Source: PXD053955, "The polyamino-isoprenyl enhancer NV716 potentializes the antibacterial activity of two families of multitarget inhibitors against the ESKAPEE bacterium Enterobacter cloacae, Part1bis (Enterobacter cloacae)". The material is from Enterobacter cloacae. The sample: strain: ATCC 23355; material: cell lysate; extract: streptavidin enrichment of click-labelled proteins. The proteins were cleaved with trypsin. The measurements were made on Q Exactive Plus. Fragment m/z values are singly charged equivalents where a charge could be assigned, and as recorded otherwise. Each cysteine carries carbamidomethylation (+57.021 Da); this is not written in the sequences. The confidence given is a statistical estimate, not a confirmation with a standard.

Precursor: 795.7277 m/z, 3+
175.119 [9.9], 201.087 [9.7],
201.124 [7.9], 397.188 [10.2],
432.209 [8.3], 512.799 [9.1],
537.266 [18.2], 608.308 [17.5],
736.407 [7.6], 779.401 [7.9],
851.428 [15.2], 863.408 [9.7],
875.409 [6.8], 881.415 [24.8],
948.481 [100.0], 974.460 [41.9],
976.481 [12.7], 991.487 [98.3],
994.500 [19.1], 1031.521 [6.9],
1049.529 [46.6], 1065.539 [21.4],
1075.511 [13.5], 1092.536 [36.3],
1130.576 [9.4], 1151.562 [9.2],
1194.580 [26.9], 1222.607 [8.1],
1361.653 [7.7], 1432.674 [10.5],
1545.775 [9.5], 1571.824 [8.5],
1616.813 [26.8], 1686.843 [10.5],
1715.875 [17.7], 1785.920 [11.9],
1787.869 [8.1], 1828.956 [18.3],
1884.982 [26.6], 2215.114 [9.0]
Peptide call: FGGYAQSGLLAEVTPDK(+43.01)AFQDK [uncertain]
Ions assigned: 201.09 -> internal-AE | 201.12 -> internal-VT | 537.27 -> y4 | 608.31 -> y5 | 779.40 -> y6 | 863.41 -> b9-H2O | 881.42 -> b9 | 974.46 -> y8-NH3 | 976.48 -> b10-H2O | 991.49 -> y8 | 994.50 -> b10 | 1065.54 -> b11 | 1075.51 -> y9-NH3 | 1092.54 -> y9 | 1194.58 -> b12